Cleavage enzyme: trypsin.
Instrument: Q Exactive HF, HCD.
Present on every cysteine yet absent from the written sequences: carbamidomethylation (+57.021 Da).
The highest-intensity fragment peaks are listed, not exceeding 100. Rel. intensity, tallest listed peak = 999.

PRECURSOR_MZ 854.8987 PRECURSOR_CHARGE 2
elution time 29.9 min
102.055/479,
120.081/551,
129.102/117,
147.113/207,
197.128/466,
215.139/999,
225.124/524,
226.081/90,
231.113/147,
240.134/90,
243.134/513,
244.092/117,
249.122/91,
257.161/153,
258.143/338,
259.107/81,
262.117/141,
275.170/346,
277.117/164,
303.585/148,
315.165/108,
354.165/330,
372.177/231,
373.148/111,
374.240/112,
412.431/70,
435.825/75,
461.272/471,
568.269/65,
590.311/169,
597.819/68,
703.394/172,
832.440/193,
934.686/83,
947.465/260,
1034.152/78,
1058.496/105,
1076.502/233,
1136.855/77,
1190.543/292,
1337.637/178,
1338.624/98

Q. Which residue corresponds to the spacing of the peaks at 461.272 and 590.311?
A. For a gap of 129.039, the match is glutamate (E), with residue mass 129.043.

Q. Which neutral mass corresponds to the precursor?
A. 1707.783 Da, obtained as 2 × (m/z − 1.00728).

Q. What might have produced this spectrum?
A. ELEFNEDELESVQK 99%

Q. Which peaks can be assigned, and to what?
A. 102.055 is a1, 120.081 is immonium F, 129.102 is y1-H2O, 147.113 is y1, 215.139 is a2, 225.124 is b2-H2O, 226.081 is internal NE-H2O, 243.134 is b2, 244.092 is internal NE, 249.122 is internal EF-CO, 257.161 is y2-H2O, 258.143 is y2-NH3, 259.107 is internal EF-H2O, 262.117 is internal FN, 275.170 is y2, 277.117 is internal EF, 315.165 is internal SVQ, 354.165 is b3-H2O, 372.177 is b3, 374.240 is y3, 461.272 is y4, 590.311 is y5, 703.394 is y6, 832.440 is y7, 947.465 is y8, 1058.496 is y9-H2O, 1076.502 is y9, 1190.543 is y10, 1337.637 is y11

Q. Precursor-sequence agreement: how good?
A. The mass error is -0.6 ppm, as the calculated m/z is 854.8992.